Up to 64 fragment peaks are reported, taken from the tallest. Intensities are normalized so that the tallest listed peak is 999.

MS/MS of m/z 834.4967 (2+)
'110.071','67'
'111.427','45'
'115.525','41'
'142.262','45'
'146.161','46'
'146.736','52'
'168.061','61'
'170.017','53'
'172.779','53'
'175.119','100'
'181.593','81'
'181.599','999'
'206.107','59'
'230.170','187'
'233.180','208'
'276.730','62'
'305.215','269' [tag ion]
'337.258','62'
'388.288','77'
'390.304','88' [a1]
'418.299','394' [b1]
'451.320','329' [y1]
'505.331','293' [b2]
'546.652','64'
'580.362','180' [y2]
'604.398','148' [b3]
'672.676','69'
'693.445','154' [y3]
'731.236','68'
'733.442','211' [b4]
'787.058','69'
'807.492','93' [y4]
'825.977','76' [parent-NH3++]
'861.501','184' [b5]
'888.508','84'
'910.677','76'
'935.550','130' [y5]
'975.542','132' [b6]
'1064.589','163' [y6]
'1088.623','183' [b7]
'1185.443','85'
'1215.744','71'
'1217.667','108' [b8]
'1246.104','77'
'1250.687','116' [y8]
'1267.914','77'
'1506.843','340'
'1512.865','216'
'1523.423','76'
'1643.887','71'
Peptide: [TMTpro]-LSVEQNLEK[TMTpro]
Confidence: firm
Formula: C61[13C]14H128N14[15N]4O23
Theoretical neutral mass: 1666.9751 Da
Precursor error: +2.3 ppm
Intensity explained: 46%
Backbone bonds with an ion: 8 of 8
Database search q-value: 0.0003
Observed mass: 1666.979 Da

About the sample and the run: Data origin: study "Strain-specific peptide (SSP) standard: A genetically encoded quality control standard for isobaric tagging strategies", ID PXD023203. Origin (species): Mus musculus. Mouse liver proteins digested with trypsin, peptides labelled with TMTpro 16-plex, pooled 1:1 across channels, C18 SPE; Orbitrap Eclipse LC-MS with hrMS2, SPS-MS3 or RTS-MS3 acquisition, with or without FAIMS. Conditions of this sample: material: liver; mixed channels: liver from 8 mouse strains (129S1/SvImJ, A/J, C57BL/6J, CAST/EiJ, NOD/ShiLtJ, NZO/HlLtJ, PWK/PhJ, WSB/EiJ). Digested with trypsin. For these measurements the instrument was Orbitrap Eclipse and fragmentation was done by HCD.